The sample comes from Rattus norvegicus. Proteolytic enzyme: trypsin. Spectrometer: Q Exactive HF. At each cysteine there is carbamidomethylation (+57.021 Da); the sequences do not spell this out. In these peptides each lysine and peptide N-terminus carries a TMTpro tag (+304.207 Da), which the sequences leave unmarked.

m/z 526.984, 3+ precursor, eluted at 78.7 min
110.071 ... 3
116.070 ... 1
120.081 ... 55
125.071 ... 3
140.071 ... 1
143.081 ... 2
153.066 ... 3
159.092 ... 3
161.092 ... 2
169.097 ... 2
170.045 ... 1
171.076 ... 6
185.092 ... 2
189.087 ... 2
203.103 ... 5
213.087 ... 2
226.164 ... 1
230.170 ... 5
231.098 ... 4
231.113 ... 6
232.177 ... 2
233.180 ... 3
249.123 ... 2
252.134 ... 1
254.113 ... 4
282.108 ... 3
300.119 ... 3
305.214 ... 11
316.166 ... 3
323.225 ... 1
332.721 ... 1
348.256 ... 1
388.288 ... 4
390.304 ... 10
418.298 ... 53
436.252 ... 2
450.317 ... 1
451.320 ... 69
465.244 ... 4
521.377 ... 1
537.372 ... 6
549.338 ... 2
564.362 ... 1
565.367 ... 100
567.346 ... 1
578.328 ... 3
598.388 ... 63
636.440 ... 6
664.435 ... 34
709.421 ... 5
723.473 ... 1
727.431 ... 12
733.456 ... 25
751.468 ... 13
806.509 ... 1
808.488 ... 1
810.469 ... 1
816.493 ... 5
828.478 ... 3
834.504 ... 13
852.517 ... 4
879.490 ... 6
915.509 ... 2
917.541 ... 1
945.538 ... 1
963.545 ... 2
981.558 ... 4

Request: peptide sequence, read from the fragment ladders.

With m/z 526.984 and charge 3+, the precursor has a neutral mass of 1577.930 Da.

y ladder, starting at 19.018 for water plus a proton, read from the C-terminus:
y1 451.320: +432.302 = K(+304.21)
y2 598.388: +147.068 = F
y3 727.431: +129.043 = E
y4 828.478: +101.047 = T
y5 915.509: +87.031 = S
The gap from the last y ion to the whole peptide (MH+) is 663.43, which corresponds to a gap, left open

b ladder, starting at 1.007 for a proton, read from the N-terminus:
b1 418.298: +417.291 = L/I with the terminal +304.21
b2 565.367: +147.069 = F
b3 664.435: +99.068 = V
b4 751.468: +87.033 = S
b5 852.517: +101.049 = T
b6 981.558: +129.041 = E
Last b ion to MH+ minus water: 579.37 = perhaps F + K(+304.21) (order unknown)

The peptide in the match is IFVSTEFK, at 1577.931 Da by calculation. The steps do not tell L from I, so the letters chosen there are not shown by the ladders.

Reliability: 0.99
Fragment matches: {"565.367": "b2", "451.320": "y1", "598.388": "y2", "120.081": "immonium F", "418.298": "b1", "664.435": "b3", "733.456": "b4-H2O", "834.504": "b5-H2O", "751.468": "b4", "727.431": "y3", "305.214": "whole tag", "390.304": "a1", "636.440": "a3", "171.076": "ST-H2O internal", "537.372": "a2", "709.421": "y3-H2O", "203.103": "TE-CO internal", "981.558": "b6", "231.098": "TE internal", "852.517": "b5", "828.478": "y4", "161.092": "ST-CO internal", "915.509": "y5", "213.087": "TE-H2O internal", "189.087": "ST internal", "963.545": "b6-H2O", "810.469": "y4-H2O", "723.473": "a4", "226.164": "y1^2+"}